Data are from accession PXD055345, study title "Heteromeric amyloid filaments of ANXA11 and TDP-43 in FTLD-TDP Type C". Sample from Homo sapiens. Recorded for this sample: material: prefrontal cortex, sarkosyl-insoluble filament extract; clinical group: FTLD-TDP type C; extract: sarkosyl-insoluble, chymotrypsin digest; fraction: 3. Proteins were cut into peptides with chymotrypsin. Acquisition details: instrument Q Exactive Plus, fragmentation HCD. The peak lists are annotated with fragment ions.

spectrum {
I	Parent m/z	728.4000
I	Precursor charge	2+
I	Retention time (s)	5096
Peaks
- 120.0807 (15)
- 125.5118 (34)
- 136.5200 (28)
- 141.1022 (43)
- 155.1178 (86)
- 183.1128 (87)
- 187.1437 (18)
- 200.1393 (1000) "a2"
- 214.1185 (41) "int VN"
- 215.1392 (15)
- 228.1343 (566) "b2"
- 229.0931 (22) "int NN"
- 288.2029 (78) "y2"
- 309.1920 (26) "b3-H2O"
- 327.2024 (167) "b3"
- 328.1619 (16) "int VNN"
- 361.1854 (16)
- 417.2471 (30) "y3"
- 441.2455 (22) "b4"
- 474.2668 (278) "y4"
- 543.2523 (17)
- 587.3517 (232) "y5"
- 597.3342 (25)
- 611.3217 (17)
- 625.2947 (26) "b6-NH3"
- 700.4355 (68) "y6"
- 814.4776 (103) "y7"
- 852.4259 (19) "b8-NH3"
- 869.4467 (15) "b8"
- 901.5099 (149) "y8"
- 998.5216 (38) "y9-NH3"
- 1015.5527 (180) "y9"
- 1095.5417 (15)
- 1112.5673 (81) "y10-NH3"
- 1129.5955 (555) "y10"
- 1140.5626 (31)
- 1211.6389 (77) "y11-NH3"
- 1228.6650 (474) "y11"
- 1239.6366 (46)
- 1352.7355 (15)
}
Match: NIVNNSNILGERL (prob. 99%)
Molecular formula: C61H106N20O21 | Error: +0.9 ppm | Explained intensity: 89% | Cleavages seen: 10 of 12 | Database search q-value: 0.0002 | Taxon: Homo sapiens | Measured neutral mass: 1454.785 Da | Order taken from the database: N1-I2, R12-L13